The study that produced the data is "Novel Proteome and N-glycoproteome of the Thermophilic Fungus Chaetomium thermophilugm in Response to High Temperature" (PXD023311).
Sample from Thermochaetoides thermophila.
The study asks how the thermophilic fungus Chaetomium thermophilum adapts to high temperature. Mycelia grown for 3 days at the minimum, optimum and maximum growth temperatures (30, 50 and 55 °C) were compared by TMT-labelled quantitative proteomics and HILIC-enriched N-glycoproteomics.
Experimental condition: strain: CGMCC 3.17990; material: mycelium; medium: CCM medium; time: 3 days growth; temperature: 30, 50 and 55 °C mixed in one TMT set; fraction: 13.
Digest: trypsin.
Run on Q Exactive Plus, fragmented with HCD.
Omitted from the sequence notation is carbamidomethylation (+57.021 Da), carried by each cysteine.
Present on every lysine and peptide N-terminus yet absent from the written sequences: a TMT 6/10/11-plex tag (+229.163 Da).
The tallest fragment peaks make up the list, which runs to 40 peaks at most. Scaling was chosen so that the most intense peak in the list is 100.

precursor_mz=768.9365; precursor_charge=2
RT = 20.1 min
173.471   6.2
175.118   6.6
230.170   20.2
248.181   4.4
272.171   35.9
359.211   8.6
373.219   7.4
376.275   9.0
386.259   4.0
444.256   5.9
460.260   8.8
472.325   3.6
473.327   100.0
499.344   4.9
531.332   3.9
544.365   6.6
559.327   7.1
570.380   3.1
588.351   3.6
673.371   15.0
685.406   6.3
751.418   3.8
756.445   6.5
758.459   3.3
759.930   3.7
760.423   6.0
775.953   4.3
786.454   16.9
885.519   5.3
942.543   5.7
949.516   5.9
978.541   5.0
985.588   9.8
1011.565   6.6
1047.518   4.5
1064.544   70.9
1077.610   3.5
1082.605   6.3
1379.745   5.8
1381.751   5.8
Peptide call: ETVNLYDPK (0.99)
Molecular formula: C64[13C]8H115N13[15N]2O21 | Monoisotopic mass: 1535.8601 Da | Error: -1.1 ppm | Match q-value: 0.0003 | Source protein: Sphingolipid delta(4)-desaturase (CTHT_0063770, G0SEH5) | Location: 28-36 | Precursor neutral mass: 1535.858 Da | Order not fixed by the main ion series: none
Matched peaks:
473.327: y2
1064.544: b7
230.170: tag ion
786.454: b5
673.371: b4
376.275: y1
460.260: b2
359.211: b1
559.327: b3
760.423: prec-NH3(2+)
949.516: b6
978.541: y6
1047.518: b7-NH3
531.332: a3
751.418: y4
759.930: prec-H2O(2+)
588.351: y3
1077.610: y7
758.459: a5